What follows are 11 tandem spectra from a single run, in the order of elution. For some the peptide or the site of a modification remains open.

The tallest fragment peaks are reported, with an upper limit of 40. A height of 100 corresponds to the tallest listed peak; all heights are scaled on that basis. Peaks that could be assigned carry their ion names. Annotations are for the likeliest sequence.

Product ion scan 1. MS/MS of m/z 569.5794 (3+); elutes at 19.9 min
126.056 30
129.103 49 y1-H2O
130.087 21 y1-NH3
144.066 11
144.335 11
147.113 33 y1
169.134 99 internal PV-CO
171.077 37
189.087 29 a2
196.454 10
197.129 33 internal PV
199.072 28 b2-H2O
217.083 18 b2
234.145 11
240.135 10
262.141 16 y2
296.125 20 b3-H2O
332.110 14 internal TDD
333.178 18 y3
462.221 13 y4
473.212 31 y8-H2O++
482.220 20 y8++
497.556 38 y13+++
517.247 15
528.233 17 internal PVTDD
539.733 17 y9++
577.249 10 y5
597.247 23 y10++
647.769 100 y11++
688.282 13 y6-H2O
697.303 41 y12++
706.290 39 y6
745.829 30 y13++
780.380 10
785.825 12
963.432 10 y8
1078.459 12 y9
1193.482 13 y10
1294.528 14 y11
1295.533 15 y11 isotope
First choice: ESPVTDDEKEDEADK
Certainty: 0.99
Could also be: n/a

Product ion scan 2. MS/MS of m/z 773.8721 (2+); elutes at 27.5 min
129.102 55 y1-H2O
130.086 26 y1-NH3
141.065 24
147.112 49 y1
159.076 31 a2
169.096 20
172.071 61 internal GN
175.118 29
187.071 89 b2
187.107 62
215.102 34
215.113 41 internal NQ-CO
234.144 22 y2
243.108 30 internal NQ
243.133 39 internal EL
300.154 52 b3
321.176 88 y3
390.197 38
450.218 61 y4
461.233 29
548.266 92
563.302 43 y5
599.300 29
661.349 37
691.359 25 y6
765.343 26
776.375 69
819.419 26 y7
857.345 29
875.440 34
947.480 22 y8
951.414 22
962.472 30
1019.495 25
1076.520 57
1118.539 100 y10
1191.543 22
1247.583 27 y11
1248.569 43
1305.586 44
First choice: GELEGNQQQLESSK
Certainty: 0.99
Could also be: n/a

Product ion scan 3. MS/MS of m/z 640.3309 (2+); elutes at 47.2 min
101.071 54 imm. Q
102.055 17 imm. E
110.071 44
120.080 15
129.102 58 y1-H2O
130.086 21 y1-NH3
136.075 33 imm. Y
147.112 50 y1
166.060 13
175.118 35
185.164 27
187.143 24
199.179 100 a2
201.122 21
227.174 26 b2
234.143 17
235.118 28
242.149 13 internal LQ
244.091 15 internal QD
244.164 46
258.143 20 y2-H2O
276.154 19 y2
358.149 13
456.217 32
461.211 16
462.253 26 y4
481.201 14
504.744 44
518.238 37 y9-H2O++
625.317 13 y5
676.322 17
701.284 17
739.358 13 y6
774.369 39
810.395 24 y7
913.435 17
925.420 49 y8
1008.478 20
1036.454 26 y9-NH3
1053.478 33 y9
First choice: LLQDANYSVEK
Certainty: 0.99
Could also be: n/a

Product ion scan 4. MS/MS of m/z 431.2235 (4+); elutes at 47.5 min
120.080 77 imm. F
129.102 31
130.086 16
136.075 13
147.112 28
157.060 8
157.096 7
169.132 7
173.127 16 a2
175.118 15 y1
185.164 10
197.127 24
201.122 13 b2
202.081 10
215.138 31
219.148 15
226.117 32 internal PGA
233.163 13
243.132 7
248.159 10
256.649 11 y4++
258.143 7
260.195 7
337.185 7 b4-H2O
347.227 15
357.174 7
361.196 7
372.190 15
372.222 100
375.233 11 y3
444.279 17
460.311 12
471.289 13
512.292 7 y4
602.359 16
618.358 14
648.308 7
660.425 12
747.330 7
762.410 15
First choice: LSPGAAHSFQDVHVTR
Certainty: 0.90
Could also be: n/a

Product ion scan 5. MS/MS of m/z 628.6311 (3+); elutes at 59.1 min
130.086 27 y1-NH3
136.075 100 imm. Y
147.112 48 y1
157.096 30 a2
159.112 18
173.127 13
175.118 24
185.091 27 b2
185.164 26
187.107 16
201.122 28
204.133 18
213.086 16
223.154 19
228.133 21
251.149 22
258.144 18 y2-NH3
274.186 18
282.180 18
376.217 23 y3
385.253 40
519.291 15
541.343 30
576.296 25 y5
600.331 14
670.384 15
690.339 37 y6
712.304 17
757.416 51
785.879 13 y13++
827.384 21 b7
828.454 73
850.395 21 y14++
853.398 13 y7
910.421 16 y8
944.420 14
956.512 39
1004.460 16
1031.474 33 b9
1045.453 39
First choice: SPELRDEFGYNAETQK
Certainty: 0.99
Could also be: n/a
Apparently also in the isolation window: LSVQASEGVPIR (2+, m/z 628.35): y1 = 175.118, b2 = 201.122, y3 = 385.253, y5 = 541.343, y6 = 670.384, y7 = 757.416, y8 = 828.454, y9 = 956.512

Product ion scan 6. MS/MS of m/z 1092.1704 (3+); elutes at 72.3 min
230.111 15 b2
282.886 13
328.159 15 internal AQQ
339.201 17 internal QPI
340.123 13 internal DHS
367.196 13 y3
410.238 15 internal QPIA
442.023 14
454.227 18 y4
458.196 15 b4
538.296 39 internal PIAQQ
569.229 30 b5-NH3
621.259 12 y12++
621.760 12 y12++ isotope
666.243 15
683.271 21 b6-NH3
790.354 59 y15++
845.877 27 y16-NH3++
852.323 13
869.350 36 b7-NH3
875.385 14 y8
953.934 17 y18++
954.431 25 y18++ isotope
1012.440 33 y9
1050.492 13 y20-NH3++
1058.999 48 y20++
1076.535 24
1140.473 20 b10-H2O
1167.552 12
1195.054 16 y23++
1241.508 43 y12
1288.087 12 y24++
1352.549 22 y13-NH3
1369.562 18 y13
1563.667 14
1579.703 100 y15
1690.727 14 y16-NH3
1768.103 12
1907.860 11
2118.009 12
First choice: QTNNQNWGSQPIAQQPLQGGDHSGNYSGYK
Certainty: 0.90
Could also be: n/a

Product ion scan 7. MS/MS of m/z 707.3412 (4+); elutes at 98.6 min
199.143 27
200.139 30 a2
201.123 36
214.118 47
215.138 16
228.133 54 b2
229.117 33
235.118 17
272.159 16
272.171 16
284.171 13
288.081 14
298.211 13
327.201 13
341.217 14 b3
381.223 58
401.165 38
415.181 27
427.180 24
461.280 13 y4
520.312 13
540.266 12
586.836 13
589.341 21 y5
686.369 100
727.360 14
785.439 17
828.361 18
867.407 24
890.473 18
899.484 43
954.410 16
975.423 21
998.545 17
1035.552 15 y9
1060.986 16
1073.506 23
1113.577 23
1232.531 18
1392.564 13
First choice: VQISAAHTDEDIDHC[Carbamidomethyl]VDAFIQTGRK
Certainty: 0.60
Could also be: n/a
Apparently also in the isolation window: NVIDGDLC[Carbamidomethyl]EQFNSMDPHK (3+, m/z 706.98): b2 = 214.118, y2 = 284.171, b3 = 327.201, y3 = 381.223, b7 = 727.360, y7 = 828.361, y10 = 1232.531, y11 = 1392.564

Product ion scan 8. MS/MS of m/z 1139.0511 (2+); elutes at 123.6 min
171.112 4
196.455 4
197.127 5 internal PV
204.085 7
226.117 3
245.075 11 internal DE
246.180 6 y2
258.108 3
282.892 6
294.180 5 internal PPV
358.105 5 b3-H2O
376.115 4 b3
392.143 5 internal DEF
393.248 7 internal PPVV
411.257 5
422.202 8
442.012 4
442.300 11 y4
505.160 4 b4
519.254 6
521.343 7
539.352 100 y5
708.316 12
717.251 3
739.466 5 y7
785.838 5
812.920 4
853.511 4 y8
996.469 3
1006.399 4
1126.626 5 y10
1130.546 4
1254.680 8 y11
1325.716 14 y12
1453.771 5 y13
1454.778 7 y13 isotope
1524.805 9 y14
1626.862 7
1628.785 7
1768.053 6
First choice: EMDEFTAQAQC[Carbamidomethyl]LNSLPPVVK
Certainty: 0.99
Could also be: n/a

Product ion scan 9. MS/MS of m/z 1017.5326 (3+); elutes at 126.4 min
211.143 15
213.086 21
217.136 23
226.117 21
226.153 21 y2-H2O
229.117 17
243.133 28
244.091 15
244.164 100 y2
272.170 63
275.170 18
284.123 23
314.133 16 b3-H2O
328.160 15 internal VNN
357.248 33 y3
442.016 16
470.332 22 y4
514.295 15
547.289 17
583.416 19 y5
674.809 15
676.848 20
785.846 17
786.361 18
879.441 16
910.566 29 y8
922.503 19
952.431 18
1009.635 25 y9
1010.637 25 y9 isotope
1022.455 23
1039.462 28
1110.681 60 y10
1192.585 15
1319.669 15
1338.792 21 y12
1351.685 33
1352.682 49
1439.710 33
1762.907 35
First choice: TTEC[Carbamidomethyl]SSTFKPLGSSAGTDITVNNVILLPK
Certainty: 0.90
Could also be: n/a

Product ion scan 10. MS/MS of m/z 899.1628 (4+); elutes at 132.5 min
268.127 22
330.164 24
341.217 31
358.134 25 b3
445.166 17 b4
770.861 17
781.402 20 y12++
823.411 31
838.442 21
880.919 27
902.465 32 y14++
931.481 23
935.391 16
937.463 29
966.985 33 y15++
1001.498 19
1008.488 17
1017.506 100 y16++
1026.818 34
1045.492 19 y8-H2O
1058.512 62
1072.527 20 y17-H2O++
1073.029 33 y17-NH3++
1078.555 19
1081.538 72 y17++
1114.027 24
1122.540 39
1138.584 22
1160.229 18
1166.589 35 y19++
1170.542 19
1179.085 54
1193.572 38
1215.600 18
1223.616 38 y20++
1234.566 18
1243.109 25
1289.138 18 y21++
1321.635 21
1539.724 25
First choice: DNQSQGDGSQMNGLQTEELTQLREEMEELRK
Certainty: 0.90
Could also be: n/a

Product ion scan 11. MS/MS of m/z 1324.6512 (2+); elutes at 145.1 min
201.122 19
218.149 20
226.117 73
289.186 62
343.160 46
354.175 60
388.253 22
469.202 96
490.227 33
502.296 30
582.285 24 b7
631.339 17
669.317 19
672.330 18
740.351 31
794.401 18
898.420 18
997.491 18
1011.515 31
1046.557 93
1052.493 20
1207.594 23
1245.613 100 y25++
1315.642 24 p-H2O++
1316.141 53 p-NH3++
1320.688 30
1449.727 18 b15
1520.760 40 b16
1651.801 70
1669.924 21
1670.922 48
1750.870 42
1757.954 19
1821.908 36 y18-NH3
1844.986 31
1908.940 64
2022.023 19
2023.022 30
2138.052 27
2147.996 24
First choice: ASAGPPTEVQGLQGRASAGPPTEEQGR
Certainty: 0.60
Could also be: n/a
Apparently also in the isolation window: DLNFVTISSPLATQIPQAAGAAYAVK (2+, m/z 1323.71): b3 = 343.160, b4 = 490.227, y11 = 1046.557, y17 = 1669.924

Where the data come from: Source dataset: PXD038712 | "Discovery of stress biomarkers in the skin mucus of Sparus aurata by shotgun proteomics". The sample under study is from Sparus aurata. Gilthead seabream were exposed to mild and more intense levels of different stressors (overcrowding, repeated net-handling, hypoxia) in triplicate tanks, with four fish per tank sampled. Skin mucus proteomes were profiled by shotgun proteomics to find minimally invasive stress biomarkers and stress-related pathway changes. Conditions of this sample: material: skin mucus; treatment: hypoxia. Proteins were cut into peptides with trypsin. Data acquired on Q Exactive.